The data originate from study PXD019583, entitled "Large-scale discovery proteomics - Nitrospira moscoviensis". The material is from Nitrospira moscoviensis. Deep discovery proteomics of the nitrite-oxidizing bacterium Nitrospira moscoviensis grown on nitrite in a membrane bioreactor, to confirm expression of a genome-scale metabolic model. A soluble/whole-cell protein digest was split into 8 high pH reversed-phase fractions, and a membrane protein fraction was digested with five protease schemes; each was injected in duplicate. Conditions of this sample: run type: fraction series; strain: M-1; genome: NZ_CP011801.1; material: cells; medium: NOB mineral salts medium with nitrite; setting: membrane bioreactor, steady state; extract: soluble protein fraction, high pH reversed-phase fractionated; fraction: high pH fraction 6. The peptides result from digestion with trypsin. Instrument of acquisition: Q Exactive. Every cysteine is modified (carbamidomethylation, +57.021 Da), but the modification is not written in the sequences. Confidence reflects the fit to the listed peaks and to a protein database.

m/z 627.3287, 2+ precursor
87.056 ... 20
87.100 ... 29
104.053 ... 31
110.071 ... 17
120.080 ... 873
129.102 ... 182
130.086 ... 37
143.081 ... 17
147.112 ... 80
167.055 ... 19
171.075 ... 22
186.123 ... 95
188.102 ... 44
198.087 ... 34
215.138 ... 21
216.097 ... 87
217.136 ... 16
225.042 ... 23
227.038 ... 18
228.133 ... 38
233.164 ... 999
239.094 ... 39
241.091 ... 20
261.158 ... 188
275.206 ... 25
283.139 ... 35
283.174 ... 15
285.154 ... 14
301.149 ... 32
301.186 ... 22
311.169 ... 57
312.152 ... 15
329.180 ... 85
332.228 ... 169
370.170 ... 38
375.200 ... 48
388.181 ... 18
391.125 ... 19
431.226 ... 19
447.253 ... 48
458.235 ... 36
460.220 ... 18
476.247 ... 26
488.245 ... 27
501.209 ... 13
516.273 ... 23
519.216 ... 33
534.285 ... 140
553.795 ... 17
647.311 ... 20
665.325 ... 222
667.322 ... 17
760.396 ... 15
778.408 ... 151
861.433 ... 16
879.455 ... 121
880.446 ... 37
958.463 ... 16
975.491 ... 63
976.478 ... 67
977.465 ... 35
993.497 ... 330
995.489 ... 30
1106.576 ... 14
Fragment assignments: a(2) at 233.164, imm F at 120.080, y(9) at 993.497, y(6) at 665.325, b(2) at 261.158, y(1)-H2O at 129.102, y(3) at 332.228, y(7) at 778.408, y(5) at 534.285, y(8) at 879.455, int GK at 186.123, int NT at 216.097, int INT at 329.180, y(1) at 147.112, y(9)-NH3 at 976.478, y(9)-H2O at 975.491, int INT-H2O at 311.169, b(3) at 375.200, y(4) at 447.253, int NT-CO at 188.102, int IN at 228.133, y(1)-NH3 at 130.086, b(4)-H2O at 458.235, int NT-H2O at 198.087, int DGK at 301.149, imm M at 104.053, y(9)-H2O++ at 488.245, b(4) at 476.247, y(2) at 275.206, y(5)-H2O at 516.273, int TL at 215.138, imm N at 87.056, y(6)-H2O at 647.311, y(8)-H2O++ at 431.226, int MSDG at 391.125, int SDGK at 388.181, int NTLM at 460.220, y(10)++ at 553.795, y(7)-H2O at 760.396, y(10) at 1106.576
First choice: FINTLMSDGKK
Estimated confidence: 99%
Modified residues: none
Backbone bonds with an ion: 10 of 10
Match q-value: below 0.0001
Taxon: Nitrospira moscoviensis
Residues whose order the peaks leave open: none